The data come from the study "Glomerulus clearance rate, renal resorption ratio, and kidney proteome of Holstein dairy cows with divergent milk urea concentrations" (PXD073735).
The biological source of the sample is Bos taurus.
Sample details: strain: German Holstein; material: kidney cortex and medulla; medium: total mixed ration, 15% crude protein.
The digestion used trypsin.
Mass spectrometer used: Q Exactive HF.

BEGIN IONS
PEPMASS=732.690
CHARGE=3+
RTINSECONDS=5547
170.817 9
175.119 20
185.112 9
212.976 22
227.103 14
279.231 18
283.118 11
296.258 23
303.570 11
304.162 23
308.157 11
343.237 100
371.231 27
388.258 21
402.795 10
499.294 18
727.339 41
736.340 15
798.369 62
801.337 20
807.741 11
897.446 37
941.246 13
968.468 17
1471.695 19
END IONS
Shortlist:
  RTLQPEPDYGAAVAFFEER | 0.90
Modified residues: none; Theoretical neutral mass: 2195.0647 Da; Explained intensity: 46%; Backbone bonds with an ion: 8 of 18; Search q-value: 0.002; Protein's organism: Bos taurus; Measured neutral mass: 2195.048 Da; Termini: one end was not made by the enzyme; Residues the ladder does not order: R1-Q4, P5-E6, P7-A11, F15-E17
Marked peaks: y1 175.119 | internal-PE 227.103 | y2 304.162 | b4 499.294 | y5 727.339 | y13 2+ 736.340 | y6 798.369 | y7 897.446 | y8 968.468 | y13 1471.695